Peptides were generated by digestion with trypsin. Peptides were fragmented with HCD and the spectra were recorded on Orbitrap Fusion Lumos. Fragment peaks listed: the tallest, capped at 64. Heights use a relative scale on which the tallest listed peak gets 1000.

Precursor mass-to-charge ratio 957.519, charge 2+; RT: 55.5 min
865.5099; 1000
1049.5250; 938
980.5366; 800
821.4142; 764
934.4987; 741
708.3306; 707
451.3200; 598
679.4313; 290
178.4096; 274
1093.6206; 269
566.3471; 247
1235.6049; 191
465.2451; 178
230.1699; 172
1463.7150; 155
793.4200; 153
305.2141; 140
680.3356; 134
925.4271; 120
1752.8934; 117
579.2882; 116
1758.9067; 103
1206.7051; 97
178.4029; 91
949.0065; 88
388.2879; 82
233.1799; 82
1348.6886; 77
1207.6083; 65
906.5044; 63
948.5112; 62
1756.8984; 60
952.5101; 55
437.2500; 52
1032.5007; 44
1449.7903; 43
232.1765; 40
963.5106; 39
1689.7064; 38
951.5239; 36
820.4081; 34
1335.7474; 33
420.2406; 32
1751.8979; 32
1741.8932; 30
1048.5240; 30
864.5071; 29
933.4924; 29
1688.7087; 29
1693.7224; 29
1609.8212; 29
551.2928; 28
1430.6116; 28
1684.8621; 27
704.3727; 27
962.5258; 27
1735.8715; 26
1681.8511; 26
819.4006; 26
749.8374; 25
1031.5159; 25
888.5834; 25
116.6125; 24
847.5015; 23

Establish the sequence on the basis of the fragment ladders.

The precursor appears at m/z 957.519 with charge 2+; its neutral mass is 1913.023 Da.

y series, reading in from the C-terminus, initial value water plus a proton (19.018):
y1 451.3200: +432.3022 = K(+304.21)
y2 566.3471: +115.0271 = D
y3 679.4313: +113.0842 = L/I
y4 865.5099: +186.0786 = W
y5 980.5366: +115.0267 = maybe D
y6 1093.6206: +113.0840 = L/I
y7 1206.7051: +113.0845 = L/I
y8 1335.7474: +129.0423 = E
y9 1449.7903: +114.0429 = N
What is left from the last y ion to MH+: 464.24 = C(+57.02) with the terminal +304.21

Reading the b ions from the N-terminus, with a proton (1.007) as the start:
b1 465.2451: +464.2378 = C(+57.02) with the terminal +304.21
b2 579.2882: +114.0431 = N
b3 708.3306: +129.0424 = E
b4 821.4142: +113.0836 = L/I
b5 934.4987: +113.0845 = L/I
b6 1049.5250: +115.0263 = maybe D
b7 1235.6049: +186.0799 = W
b8 1348.6886: +113.0837 = L/I
b9 1463.7150: +115.0264 = D
From the last b ion to the whole peptide (MH+ - H2O): 432.31 = K(+304.21)

Putting the steps together: [TMTpro]-C[Carbamidomethyl]NELL{115.0263}WLDK[TMTpro]. This is not a full sequence. L stands for leucine or isoleucine, which have the same mass.

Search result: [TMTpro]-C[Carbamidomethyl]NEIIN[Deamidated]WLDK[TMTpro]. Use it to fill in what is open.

115.0263: N[Deamidated], 115.027 by calculation
Total: 1913.021 Da calculated, 1913.023 Da from the precursor.

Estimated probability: 99%
Peak assignments: y1 = 451.32; y2 = 566.35; y3 = 679.43; y4 = 865.51; y5 = 980.54; y6 = 1093.62; y7 = 1206.71; y8 = 1335.75; y9 = 1449.79; b1 = 465.25; b2 = 579.29; b3 = 708.33; b4 = 821.41; b5 = 934.50; b6 = 1049.53; b7 = 1235.60; b8 = 1348.69; b9 = 1463.72; y4-H2O = 847.50; y5-H2O = 962.53; y5-NH3 = 963.51; b6-H2O = 1031.52; b6-NH3 = 1032.50; a1 = 437.25; a2 = 551.29; a3 = 680.34; a4 = 793.42; a5 = 906.50; a7 = 1207.61; precursor-H2O++ = 948.51; precursor-NH3++ = 949.01; cleaved tag = 305.21